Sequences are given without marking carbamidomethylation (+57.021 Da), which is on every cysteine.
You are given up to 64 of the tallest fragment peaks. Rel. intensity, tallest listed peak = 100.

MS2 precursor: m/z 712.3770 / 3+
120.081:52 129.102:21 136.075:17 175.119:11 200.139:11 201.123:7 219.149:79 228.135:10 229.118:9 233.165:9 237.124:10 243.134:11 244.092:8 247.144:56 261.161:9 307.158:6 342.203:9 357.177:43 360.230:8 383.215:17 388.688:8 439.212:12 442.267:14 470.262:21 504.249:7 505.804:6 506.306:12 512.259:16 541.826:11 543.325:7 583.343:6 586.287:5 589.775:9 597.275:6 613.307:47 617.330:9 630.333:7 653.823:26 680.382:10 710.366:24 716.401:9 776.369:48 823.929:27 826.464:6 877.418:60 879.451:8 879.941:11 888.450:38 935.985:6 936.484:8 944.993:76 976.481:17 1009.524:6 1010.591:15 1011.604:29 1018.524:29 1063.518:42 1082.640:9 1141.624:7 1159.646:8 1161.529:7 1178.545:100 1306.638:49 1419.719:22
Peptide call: VFLENIIKDSVTYTEHAR
Probability: 0.99
Modifications: none | Calculated monoisotopic mass: 2134.1059 Da | Matched intensity: 86% | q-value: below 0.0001 | Source protein: Histone H4 (TGME49_239260, A0A125YHU4) | Position in protein: 61-78 | Observed mass: 2134.109 Da | Order taken from the database: N5-I6, H16-A17
Peak assignments:
175.12  y1 +R
383.22  y3 +HA
512.26  y4 +E
613.31  y5 +T
307.16  y5 2+
776.37  y6 +Y
388.69  y6 2+
877.42  y7 +T
439.21  y7 2+
976.48  y8 +V
1063.52  y9 +S
1178.55  y10 +D
589.78  y10 2+
1306.64  y11 +K
653.82  y11 2+
1419.72  y12 +I
710.37  y12 2+
823.93  y14 2+ +NI
888.45  y15 2+ +E
944.99  y16 2+ +L
630.33  y16 3+
1018.52  y17 2+ +F
247.14  b2 +VF
360.23  b3 +L
716.40  b6 +ENI
1159.65  b10
680.38  b12 2+ +VT
1161.53  y10-NH3
879.45  y15-H2O 2+
879.94  y15-NH3 2+
935.99  y16-H2O 2+
1009.52  y17-H2O 2+
586.29  b5-NH3
1141.62  b10-H2O
936.48  b16-H2O 2+
219.15  a2
200.14  NI-CO internal
201.12  VT internal
228.14  NI internal
233.17  FL-CO internal
243.13  LE internal
244.09  EN internal
261.16  FL internal
357.18  LEN internal
470.26  LENI internal
504.25  FLEN internal
120.08  immonium F
136.08  immonium Y

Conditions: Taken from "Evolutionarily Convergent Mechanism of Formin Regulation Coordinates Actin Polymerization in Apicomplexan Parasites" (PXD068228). Source organism: Toxoplasma gondii ME49. The sample: strain: ME49; extract: in-gel tryptic digest. Digestion: trypsin. Run on Orbitrap Eclipse.